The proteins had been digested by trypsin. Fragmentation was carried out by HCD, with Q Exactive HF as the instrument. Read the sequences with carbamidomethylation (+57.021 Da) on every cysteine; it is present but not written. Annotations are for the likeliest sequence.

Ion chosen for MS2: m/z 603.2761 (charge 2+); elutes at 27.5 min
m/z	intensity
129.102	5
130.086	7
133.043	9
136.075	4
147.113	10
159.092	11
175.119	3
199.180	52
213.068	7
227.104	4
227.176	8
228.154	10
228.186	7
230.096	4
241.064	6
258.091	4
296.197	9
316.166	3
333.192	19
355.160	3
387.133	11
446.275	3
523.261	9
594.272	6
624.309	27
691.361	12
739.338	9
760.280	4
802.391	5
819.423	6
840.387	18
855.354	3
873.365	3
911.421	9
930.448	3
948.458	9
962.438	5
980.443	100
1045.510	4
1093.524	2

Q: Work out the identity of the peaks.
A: {"147.113": "y1 +K", "333.192": "y2 +W", "446.275": "y3 +I", "691.361": "y6 +GGM", "819.423": "y7 +Q", "948.458": "y8 +E", "1045.510": "y9 +P", "523.261": "y9 2+", "258.091": "b2 +CP", "387.133": "b3 +E", "760.280": "b7", "873.365": "b8 +I", "129.102": "y1-H2O", "130.086": "y1-NH3", "316.166": "y2-NH3", "802.391": "y7-NH3", "930.448": "y8-H2O", "855.354": "b8-H2O", "133.043": "a1", "230.096": "a2", "594.272": "parent-H2O 2+", "355.160": "PEQ internal", "159.092": "immonium W"}

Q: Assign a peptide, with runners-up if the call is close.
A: CPEQGGMIWK
Confidence: 0.99

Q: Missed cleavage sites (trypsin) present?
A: No missed sites.